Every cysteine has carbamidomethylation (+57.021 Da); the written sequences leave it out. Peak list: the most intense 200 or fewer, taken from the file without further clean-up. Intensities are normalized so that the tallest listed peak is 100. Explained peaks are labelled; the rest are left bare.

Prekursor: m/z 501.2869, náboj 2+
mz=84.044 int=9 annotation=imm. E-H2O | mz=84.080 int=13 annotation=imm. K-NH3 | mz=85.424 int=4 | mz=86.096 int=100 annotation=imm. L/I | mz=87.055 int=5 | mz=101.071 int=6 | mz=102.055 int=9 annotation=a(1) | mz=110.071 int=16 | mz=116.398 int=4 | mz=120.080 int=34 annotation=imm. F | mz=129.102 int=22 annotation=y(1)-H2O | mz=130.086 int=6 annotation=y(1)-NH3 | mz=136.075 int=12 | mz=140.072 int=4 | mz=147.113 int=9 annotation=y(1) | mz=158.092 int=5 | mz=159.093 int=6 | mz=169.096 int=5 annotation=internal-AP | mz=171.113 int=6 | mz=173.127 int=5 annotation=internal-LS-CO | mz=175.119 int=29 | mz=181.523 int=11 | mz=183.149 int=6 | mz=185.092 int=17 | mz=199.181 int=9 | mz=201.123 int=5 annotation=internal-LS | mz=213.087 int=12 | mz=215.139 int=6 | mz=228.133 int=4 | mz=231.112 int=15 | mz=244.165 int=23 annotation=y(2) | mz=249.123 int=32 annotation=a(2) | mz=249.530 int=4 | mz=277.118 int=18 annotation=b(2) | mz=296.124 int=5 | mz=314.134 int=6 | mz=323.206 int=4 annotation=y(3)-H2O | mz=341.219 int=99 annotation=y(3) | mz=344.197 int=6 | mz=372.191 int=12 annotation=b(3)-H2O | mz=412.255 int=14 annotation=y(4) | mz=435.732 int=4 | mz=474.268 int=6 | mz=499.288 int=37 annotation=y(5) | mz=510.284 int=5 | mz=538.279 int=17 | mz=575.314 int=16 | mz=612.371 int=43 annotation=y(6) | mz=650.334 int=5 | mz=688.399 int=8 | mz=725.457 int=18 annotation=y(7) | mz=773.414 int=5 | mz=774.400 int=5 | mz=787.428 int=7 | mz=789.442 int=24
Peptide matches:
1. EFILSAPPK | 99%
PTMs: none | Theoretical neutral mass: 1000.5593 Da | Mass error: -0.1 ppm | Explained intensity: 63% | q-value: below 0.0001 | From protein: Arginyl-tRNA synthetase (TGME49_270690, S8GIW4) | Location: 267-275 | Taxon: Toxoplasma gondii | Neutral mass: 1000.559 Da | Order not fixed by the main ion series: E1-F2

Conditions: Source species: Toxoplasma gondii ME49. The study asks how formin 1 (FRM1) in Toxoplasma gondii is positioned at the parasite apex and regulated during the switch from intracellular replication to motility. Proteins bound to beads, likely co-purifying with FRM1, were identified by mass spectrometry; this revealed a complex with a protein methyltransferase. Sample details: strain: ME49; extract: in-gel tryptic digest. The protease here was trypsin. The measurements were made on Orbitrap Eclipse.